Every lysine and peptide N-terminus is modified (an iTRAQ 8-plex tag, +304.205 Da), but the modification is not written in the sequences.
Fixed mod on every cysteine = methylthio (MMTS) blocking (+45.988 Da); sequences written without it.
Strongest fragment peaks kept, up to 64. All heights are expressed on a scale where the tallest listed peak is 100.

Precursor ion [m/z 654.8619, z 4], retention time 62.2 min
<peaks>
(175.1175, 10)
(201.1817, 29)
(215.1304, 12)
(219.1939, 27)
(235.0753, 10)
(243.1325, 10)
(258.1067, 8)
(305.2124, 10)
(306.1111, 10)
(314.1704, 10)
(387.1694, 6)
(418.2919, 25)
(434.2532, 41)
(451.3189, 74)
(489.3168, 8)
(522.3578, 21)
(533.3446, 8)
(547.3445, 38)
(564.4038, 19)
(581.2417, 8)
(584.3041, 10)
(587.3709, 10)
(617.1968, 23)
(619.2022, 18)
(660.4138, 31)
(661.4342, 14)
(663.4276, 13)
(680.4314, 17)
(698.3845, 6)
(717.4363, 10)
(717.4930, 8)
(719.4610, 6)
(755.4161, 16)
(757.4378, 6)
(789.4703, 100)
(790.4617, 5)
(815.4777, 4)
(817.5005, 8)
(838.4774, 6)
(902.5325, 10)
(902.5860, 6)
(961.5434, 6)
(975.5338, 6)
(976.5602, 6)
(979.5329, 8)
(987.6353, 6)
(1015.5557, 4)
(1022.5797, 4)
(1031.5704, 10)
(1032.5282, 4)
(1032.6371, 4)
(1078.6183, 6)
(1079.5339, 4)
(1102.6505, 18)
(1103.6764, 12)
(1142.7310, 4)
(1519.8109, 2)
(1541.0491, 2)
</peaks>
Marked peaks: {"y1 +K": 451.3189, "y2 +A": 522.3578, "y4 +GT": 680.4314, "b1 +E": 434.2532, "b2 +L": 547.3445, "b3 +L": 660.4138, "b4 +E": 789.4703, "b5 +L": 902.5325, "b7 +EA": 1102.6505, "y7-H2O": 979.5329, "y8-H2O": 1078.6183, "SM(ox) internal": 235.0753, "SM(ox)A internal": 306.1111, "LEA internal": 314.1704, "tag ion": 305.2124}
Likeliest peptide: ELLELEALSM(ox)AVESTGTAK
Match confidence: 99%
PTMs: oxidation on M10
Monoisotopic mass: 2615.4189 Da
Precursor mass error: -0.2 ppm
Bonds covered: 9 of 18
From protein: Major vault protein (MVP, Q14764)
Location: 705-723
Measured neutral mass: 2615.418 Da

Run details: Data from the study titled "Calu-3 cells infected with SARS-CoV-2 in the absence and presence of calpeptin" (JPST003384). The material is from Homo sapiens. Sample conditions: strain: Calu-3; material: cells. Digestion: trypsin. MS used: TripleTOF 5600.